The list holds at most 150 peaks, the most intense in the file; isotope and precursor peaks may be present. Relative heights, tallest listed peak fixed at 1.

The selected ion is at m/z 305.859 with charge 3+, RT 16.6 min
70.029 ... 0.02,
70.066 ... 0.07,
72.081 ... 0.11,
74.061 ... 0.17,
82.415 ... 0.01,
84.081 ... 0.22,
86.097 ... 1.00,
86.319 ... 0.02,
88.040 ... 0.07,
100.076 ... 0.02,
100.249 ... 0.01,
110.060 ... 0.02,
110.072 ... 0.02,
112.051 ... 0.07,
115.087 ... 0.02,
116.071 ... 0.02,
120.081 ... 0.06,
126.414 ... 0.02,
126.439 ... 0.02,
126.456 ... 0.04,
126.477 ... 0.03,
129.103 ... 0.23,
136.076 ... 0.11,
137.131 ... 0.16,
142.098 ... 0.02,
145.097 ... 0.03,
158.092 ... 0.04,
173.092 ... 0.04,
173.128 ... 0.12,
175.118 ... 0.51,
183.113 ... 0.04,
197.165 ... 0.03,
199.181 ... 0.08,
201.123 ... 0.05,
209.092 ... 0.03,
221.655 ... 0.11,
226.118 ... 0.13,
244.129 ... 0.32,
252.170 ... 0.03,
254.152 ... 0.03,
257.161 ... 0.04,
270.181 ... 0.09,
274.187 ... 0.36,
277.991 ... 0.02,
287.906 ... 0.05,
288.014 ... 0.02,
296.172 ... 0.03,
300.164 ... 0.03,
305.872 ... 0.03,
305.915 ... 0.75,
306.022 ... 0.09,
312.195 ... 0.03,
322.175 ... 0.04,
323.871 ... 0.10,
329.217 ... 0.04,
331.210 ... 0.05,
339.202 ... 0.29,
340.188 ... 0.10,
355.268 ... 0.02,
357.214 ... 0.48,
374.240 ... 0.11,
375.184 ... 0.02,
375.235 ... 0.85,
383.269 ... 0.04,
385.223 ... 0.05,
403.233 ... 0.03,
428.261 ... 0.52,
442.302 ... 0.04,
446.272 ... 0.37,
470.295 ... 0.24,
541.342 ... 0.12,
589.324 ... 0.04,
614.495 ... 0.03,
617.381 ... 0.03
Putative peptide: DKLIATVR
Conf.: 99%
Other possibilities: nothing close
Molecular formula: C40H74N12O12 | Explained intensity: 67% | Bonds covered: 6 of 7 | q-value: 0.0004 | Protein's organism: Sordaria macrospora | Measured neutral mass: 914.555 Da
Assignments:
* 175.118 = y1
* 274.187 = y2
* 375.235 = y3
* 446.272 = y4
* 244.129 = b2
* 357.214 = b3
* 470.295 = b4
* 158.092 = y1-NH3
* 257.161 = y2-NH3
* 428.261 = y4-H2O
* 226.118 = b2-H2O
* 339.202 = b3-H2O
* 340.188 = b3-NH3
* 88.040 = a1
* 329.217 = a3
* 442.302 = a4
* 145.097 = internal AT-CO
* 173.092 = internal AT
* 173.128 = internal TV-CO
* 183.113 = internal TV-H2O
* 201.123 = internal TV
* 355.268 = internal KLI
* 72.081 = imm(V)
* 74.061 = imm(T)
* 84.081 = imm(K-NH3)
* 86.097 = imm(L/I)

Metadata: The sample material stems from Sordaria macrospora. Sample conditions: strain: R19027 (wild type); genotype: wild type; genome: PRJNA391581; material: mycelium; time: 7 days; medium: BMM liquid medium; method: trypsin digestion, pH 8. The protease used was trypsin.